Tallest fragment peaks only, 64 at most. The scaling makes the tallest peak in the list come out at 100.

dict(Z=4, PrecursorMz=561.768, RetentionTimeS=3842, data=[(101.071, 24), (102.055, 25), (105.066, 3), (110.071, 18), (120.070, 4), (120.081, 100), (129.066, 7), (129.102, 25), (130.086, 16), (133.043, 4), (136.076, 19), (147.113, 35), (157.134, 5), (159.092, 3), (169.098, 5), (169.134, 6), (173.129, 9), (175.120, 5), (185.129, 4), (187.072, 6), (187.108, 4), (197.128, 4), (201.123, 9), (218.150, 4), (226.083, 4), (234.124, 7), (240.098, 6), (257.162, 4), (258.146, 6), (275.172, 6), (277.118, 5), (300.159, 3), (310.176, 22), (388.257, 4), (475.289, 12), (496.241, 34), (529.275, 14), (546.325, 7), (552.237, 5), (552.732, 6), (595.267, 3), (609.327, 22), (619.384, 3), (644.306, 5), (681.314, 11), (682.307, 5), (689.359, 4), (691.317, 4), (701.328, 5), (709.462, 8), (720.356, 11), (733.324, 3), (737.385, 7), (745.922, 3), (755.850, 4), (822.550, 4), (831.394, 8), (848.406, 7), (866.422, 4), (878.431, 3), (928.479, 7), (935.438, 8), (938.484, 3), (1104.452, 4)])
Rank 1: no confident match
Observed mass: 2243.043 Da

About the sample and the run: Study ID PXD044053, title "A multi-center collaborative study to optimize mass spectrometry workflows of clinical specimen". The sample comes from Homo sapiens. Enzyme used for proteolysis: trypsin. Which fragmentation method? HCD.